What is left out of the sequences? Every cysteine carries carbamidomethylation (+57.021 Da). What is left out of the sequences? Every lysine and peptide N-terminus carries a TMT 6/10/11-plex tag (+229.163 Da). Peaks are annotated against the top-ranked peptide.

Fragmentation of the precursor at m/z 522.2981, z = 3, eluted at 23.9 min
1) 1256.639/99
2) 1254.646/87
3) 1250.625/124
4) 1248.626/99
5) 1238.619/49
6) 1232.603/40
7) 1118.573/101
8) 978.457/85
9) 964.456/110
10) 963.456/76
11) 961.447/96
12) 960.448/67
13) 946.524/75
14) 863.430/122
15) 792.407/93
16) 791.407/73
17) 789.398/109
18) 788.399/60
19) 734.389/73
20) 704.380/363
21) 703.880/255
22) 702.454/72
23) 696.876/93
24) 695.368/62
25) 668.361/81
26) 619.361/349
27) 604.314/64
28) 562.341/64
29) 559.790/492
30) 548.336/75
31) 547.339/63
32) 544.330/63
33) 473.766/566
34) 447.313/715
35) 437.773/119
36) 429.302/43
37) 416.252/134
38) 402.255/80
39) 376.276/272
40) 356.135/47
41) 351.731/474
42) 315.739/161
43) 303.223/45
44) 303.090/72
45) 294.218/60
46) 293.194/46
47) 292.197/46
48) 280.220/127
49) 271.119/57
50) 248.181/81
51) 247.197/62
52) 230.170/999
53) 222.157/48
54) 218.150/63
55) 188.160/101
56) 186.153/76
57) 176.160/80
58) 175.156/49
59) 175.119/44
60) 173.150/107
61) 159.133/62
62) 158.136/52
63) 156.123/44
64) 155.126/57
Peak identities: 230.170 cleaved tag | 294.218 b1++ | 351.731 b2++ | 376.276 y1 | 416.252 b3++ | 429.302 y2-H2O | 447.313 y2 | 473.766 b4++ | 544.330 y3-H2O | 559.790 b6++ | 562.341 y3 | 619.361 y4 | 702.454 b2 | 734.389 y5 | 863.430 y6 | 946.524 b4 | 960.448 y7-H2O | 978.457 y7 | 1118.573 b6
Putative peptide: KDEDGDAK (prob. 99%)
Modified residues: only the fixed ones; Monoisotopic mass: 1563.8713 Da; Bonds covered: 7 of 7; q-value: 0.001; Source protein: KS1 protein (PF3D7_1441100, Q8IL59); Neutral mass: 1563.872 Da; Residues whose order the peaks leave open: none

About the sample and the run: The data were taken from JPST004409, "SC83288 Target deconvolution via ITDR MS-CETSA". Organism(s): Plasmodium falciparum. Experimental condition: run type: fraction series; material: live cells; treatment: SC83288 dose series and vehicle (DMSO); thermal challenge temperature: 37 °C; TMT channels: 10-point SC83288 concentration range and DMSO; fraction: 8. The digestion used trypsin. Fragment spectra were generated by HCD and measured on Q Exactive.